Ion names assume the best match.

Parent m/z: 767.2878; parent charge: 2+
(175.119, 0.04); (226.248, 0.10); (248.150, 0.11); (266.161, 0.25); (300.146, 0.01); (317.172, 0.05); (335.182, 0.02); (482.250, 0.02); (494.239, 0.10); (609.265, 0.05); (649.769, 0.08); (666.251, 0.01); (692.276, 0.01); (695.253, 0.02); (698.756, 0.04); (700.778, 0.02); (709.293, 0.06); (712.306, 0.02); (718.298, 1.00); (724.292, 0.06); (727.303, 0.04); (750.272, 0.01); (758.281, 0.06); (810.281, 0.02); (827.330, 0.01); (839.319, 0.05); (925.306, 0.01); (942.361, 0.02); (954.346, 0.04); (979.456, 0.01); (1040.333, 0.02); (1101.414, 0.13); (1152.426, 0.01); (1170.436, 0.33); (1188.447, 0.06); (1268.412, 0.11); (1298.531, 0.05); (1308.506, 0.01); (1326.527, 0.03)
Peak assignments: {"y1": 175.119, "b2-H2O": 248.150, "b2": 266.161, "b3-H3PO4": 335.182, "b4-H3PO4": 482.250, "y4": 494.239, "y5": 609.265, "y11-H3PO4^2": 649.769, "b5": 695.253, "y11^2": 698.756, "b6-H3PO4": 712.306, "precursor-H3PO4^2": 718.298, "y6": 724.292, "precursor-H2O^2": 758.281, "b6": 810.281, "b7-H3PO4": 827.330, "y7": 839.319, "b7": 925.306, "b8-H3PO4": 942.361, "y8": 954.346, "b8": 1040.333, "y9": 1101.414, "y10-H3PO4": 1170.436, "y10": 1268.412, "y11-H3PO4": 1298.531}
Best hit: HKS(ph)FDDDDSTMR (confidence 0.99)
PTMs: phosphorylation on S3
Molecular formula: C58H89N18O27PS
Calculated monoisotopic mass: 1532.5603 Da
Precursor error: +0.5 ppm
Matched intensity: 86%

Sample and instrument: Sample from Arabidopsis thaliana. Recorded for this sample: strain: Col-0; genotype: wild type; material: root; treatment: abscisic acid (ABA); dose: 50 µM; time: 0 min; extract: phosphopeptide enrichment (HAMMOC). The peptides come from proteins digested with trypsin. Instrument and fragmentation method: Q Exactive, HCD.